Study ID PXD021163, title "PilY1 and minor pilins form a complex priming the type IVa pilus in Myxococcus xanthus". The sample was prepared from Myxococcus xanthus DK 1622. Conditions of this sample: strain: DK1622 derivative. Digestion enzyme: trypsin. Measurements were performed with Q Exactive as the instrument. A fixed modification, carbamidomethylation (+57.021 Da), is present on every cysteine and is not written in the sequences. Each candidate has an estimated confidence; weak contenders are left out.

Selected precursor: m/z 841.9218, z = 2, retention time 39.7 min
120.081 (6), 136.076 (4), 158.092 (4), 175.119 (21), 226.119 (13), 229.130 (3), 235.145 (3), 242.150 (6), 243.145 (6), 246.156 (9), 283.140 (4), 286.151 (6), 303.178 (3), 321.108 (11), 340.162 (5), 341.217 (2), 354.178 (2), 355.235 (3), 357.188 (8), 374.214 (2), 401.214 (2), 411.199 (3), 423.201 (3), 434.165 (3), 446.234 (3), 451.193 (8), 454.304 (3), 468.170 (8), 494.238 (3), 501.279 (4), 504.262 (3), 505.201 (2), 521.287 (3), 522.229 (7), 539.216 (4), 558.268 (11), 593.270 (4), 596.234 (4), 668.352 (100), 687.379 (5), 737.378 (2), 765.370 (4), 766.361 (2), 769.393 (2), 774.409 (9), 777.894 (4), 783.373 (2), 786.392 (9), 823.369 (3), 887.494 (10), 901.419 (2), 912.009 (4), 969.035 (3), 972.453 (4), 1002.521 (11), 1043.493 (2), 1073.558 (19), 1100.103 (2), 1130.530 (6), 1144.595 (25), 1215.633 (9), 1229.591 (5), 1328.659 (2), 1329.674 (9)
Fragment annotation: 175.12 [y1 +R] | 246.16 [y2 +A] | 446.23 [y4 +AE] | 687.38 [y7 +GAL] | 774.41 [y8 +S] | 887.49 [y9 +L] | 1002.52 [y10 +D] | 1073.56 [y11 +A] | 1144.60 [y12 +A] | 1215.63 [y13 +A] | 1329.67 [y14 +N] | 777.89 [y16++ +PQ] | 226.12 [b3 +AGP] | 354.18 [b4 +Q] | 158.09 [y1-NH3] | 229.13 [y2-NH3] | 357.19 [y3-H2O] | 451.19 [b5-NH3] | 522.23 [b6-NH3] | 593.27 [b7-NH3] | 242.15 [int(GAL)] | 283.14 [int(GPQ)] | 340.16 [int(PQN)] | 411.20 [int(PQNA)]
Peptide candidates: {"AGPQNAAADLSGALAEAR": "90%"}
Calculated mass: 1681.8384 Da; Mass error: -5.5 ppm; Protein match: Prepilin-type N-terminal cleavage/methylation domain protein (MXAN_1369, Q1DCJ7); Location: 39-56